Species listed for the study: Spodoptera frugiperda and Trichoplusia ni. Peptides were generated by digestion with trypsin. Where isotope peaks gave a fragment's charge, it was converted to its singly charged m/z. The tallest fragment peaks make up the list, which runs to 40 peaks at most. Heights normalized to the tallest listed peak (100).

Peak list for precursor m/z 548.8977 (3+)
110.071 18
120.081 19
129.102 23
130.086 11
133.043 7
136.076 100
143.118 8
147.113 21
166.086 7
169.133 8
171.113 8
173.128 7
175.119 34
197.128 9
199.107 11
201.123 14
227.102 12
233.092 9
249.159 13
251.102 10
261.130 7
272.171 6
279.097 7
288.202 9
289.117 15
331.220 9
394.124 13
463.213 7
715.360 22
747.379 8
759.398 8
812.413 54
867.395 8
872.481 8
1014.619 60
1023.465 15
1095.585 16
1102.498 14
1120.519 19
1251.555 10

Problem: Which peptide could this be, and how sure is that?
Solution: YDDMPPMYADDRR (99%)

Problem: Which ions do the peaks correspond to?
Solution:
| m/z | ion |
|---|---|
| 175.119 | y1 |
| 331.220 | y2 |
| 1023.465 | y8 |
| 1120.519 | y9 |
| 1251.555 | y10 |
| 279.097 | b2 |
| 394.124 | b3 |
| 1102.498 | y9-H2O |
| 251.102 | a2 |
| 136.076 | immonium Y |

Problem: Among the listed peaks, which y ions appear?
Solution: y1, y2, y8, y9 and y10.